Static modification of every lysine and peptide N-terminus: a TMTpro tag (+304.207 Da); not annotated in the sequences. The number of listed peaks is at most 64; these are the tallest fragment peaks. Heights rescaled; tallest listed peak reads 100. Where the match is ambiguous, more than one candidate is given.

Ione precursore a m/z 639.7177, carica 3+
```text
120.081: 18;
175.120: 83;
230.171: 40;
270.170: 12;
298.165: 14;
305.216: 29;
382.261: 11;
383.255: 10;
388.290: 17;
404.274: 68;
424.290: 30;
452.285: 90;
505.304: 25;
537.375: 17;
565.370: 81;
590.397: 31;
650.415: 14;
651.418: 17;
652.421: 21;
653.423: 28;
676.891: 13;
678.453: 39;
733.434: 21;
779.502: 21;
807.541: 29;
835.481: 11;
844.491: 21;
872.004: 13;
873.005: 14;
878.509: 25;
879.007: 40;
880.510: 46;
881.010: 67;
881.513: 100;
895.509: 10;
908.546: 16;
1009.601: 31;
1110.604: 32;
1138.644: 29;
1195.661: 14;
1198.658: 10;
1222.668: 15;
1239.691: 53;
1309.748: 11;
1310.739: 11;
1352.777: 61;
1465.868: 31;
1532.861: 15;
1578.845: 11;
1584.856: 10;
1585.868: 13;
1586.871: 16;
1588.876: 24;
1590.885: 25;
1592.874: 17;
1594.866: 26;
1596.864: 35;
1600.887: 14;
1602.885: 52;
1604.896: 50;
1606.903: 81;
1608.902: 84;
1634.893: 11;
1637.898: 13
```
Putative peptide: FILTESDTVKR
Reliability: almost certain
Next best: none
Mods: only the fixed ones; Elemental formula: C74[13C]14H147N17[15N]4O25; Monoisotopic mass: 1916.1228 Da; Mass error: +4.4 ppm; Intensity explained: 45%; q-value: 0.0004; Taxon: Mus musculus; Observed mass: 1916.131 Da
Fragment annotation: 175.120 (y1) | 807.541 (y4) | 404.274 (y4^2+) | 1009.601 (y6) | 505.304 (y6^2+) | 1138.644 (y7) | 1239.691 (y8) | 1352.777 (y9) | 676.891 (y9^2+) | 1465.868 (y10) | 733.434 (y10^2+) | 452.285 (b1) | 565.370 (b2) | 678.453 (b3) | 779.502 (b4) | 908.546 (b5) | 1110.604 (b7) | 590.397 (y2-17) | 1222.668 (y8-17) | 424.290 (a1) | 537.375 (a2) | 120.081 (immonium F) | 305.216 (whole tag)

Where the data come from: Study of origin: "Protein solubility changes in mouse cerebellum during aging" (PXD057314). The biological source of the sample is Mus musculus. Sample details: run type: fraction series; material: cerebellum; fraction: 20. Proteins were proteolysed with trypsin. The measurements used Orbitrap Exploris 480 as the mass spectrometer and HCD for fragmentation.